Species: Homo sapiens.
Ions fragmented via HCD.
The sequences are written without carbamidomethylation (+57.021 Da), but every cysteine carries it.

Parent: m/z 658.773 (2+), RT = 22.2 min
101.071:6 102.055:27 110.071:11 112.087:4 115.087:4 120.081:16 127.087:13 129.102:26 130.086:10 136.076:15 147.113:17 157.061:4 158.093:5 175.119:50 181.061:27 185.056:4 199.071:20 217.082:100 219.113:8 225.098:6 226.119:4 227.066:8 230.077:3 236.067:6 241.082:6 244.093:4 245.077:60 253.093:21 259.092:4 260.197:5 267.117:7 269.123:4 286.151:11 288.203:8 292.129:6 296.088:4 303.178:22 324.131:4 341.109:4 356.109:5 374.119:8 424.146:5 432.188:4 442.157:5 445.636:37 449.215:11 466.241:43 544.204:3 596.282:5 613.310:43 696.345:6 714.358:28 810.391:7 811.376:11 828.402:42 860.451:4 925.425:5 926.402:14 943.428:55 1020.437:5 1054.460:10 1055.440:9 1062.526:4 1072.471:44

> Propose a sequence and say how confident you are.
DEEDNTFYQR, probability 99%

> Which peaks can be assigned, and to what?
mz,ion
217.082,a2
245.077,b2
943.428,y7
175.119,y1
1072.471,y8
613.310,y4
466.241,y3
828.402,y6
714.358,y5
102.055,E immonium
303.178,y2
120.081,F immonium
136.076,Y immonium
926.402,y7-NH3
286.151,y2-NH3
449.215,y3-NH3
811.376,y6-NH3
1054.460,y8-H2O
1055.440,y8-NH3
227.066,b2-H2O
374.119,b3
810.391,y6-H2O
696.345,y5-H2O
101.071,Q immonium
241.082,internal EE-H2O
292.129,internal YQ
158.093,y1-NH3
925.425,y7-H2O
596.282,y4-NH3
356.109,b3-H2O
259.092,internal EE
112.087,R-NH3 immonium
230.077,internal DN

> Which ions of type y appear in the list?
y1, y2, y3, y4, y5, y6, y7 and y8.